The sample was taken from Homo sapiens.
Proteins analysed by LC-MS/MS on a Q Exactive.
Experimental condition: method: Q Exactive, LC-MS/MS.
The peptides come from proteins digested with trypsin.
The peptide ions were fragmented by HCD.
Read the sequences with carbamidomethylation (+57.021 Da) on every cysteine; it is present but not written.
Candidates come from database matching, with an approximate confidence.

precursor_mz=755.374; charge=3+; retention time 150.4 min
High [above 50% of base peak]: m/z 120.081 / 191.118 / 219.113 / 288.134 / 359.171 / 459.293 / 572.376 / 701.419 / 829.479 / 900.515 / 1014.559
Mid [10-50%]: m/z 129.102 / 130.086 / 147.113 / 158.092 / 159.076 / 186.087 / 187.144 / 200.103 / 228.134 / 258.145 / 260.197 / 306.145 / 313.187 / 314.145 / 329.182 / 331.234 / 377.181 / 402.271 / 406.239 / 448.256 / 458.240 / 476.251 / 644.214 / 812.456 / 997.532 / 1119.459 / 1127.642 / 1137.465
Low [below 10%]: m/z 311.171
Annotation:
  120.081 F immonium
  129.102 y(1)-H2O
  130.086 y(1)-NH3
  147.113 y(1)
  158.092 int. NA-CO
  159.076 int. SA
  186.087 int. NA
  191.118 a(2)
  200.103 int. AQ
  219.113 b(2)
  228.134 int. IN
  258.145 int. SAV
  260.197 y(2)
  288.134 b(3)-H2O
  306.145 b(3)
  311.171 int. TIN-H2O
  313.187 int. LGAA
  314.145 int. NAQ
  329.182 int. TIN
  331.234 y(3)
  359.171 b(4)-H2O
  377.181 b(4)
  402.271 y(4)
  406.239 y(8)-H2O²⁺
  448.256 a(5)
  458.240 b(5)-H2O
  459.293 y(5)
  476.251 b(5)
  572.376 y(6)
  701.419 y(7)
  812.456 y(8)-NH3
  829.479 y(8)
  900.515 y(9)
  997.532 y(10)-NH3
  1014.559 y(10)
  1119.459 b(12)-H2O
  1127.642 y(11)
  1137.465 b(12)
Matches:
* AFSAVDTDGN[Deamidated]GTINAQELGAALK 99%
PTMs: deamidation on N10
Chemical formula: C96H154N26O37
Calculated monoisotopic mass: 2263.0968 Da
Cleavages seen: 15 of 22
Source protein: Calmodulin-like protein 5 (CALML5, Q9NZT1)
Protein positions: 16-38
Taxon: Homo sapiens
Neutral mass: 2263.100 Da
Order not fixed by the main ion series: A1-F2, D6-T12